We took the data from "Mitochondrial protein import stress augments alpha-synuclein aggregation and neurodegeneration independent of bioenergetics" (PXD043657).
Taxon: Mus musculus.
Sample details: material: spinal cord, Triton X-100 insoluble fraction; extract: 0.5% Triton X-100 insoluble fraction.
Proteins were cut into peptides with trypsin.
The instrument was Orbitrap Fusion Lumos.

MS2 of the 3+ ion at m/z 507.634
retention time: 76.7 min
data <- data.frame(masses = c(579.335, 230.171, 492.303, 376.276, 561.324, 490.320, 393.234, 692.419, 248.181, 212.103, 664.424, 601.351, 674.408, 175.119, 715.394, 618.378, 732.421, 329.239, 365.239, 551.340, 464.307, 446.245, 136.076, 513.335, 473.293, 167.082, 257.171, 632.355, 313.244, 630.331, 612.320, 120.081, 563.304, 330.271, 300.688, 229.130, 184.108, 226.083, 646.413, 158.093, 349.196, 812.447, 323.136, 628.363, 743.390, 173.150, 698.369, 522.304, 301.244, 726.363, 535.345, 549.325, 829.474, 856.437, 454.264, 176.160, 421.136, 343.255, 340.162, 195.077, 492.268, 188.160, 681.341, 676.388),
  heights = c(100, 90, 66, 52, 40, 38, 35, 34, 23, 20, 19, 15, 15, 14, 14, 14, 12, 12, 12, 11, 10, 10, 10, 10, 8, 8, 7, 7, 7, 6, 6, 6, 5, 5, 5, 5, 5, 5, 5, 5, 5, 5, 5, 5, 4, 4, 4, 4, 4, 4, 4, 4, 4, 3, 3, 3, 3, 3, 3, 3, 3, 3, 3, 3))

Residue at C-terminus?
That is lysine (K).

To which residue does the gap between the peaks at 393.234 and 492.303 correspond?
Gap 99.069: valine (V), residue mass 99.068.

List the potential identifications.
[TMT6plex]-YVSLPNQNK[TMT6plex]
How sure: confident, 99%

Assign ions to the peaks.
136.076  imm. Y
184.108  internal-PN-CO
212.103  internal-PN
230.171  cleaved tag
340.162  internal-PNQ
365.239  a1
376.276  y1
393.234  b1
464.307  a2
473.293  y2-NH3
490.320  y2
492.303  b2
551.340  a3
561.324  b3-H2O
579.335  b3
601.351  y3-NH3
618.378  y3
664.424  a4
674.408  b4-H2O
692.419  b4
715.394  y4-NH3
732.421  y4
812.447  y5-NH3
829.474  y5

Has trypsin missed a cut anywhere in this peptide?
None.

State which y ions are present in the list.
y1, y2, y3, y4 and y5.

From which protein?
(Lyso)-N-acylphosphatidylethanolamine lipase (Abhd4, Q8VD66), residues 47 to 55.